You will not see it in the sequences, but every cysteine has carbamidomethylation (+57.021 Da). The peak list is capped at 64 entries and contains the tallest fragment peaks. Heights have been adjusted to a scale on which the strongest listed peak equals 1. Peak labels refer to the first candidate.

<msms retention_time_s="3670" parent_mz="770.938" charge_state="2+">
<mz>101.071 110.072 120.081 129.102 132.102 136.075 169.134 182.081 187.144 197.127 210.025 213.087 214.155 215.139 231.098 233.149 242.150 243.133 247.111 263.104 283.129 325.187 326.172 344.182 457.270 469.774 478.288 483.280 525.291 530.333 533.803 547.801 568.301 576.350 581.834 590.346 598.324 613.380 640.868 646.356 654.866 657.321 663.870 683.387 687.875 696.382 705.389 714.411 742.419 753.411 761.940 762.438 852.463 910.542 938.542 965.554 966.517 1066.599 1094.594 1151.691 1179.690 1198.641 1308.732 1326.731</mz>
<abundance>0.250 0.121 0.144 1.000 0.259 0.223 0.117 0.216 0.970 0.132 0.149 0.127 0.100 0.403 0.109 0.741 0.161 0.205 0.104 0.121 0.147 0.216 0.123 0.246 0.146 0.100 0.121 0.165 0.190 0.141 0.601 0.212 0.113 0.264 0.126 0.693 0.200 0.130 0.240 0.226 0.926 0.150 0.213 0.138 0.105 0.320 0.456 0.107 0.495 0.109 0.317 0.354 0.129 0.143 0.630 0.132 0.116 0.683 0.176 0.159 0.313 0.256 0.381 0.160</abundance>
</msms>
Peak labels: 187.144: a2, 654.866: b11(2+), 233.149: y2, 590.346: b10(2+), 1066.599: b9, 938.542: b8, 533.803: b9(2+), 742.419: b6, 705.389: b12(2+), 215.139: b2, 1308.732: b11, 696.382: b12-18(2+), 1179.690: b10, 132.102: y1, 1198.641: y10, 101.071: Q immonium, 344.182: y3-18, 646.356: b11-17(2+), 325.187: internal PVQ, 663.870: y11(2+), 243.133: internal LE, 525.291: b9-17(2+), 242.150: internal QL, 1326.731: y11, 1151.691: a10, 910.542: a8, 197.127: b2-18, 613.380: b5, 213.087: internal ET-18, 581.834: b10-17(2+), 326.172: internal EPV, 231.098: internal ET, 469.774: b8(2+), 214.155: internal QL-28
Proposed sequence: TLKNREPVQLETL (99%)
PTMs: none; Molecular formula: C67H117N19O22; Intensity explained: 66%; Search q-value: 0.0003; Source protein: Small nuclear ribonucleoprotein Sm D1 (SNRPD1, P62314); Location: 46-58; Species: Homo sapiens; Peptide ends: one end was not made by the enzyme; Order taken from the database: T1-L2, N4-R5, P7-V8

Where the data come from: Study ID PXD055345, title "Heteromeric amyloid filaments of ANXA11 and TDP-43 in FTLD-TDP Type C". Sample organism: Homo sapiens. The sample: material: prefrontal cortex, sarkosyl-insoluble filament extract; clinical group: FTLD-TDP type C; extract: sarkosyl-insoluble, chymotrypsin digest; fraction: 2. The peptides result from digestion with chymotrypsin. Instrument and fragmentation method: Q Exactive Plus, HCD.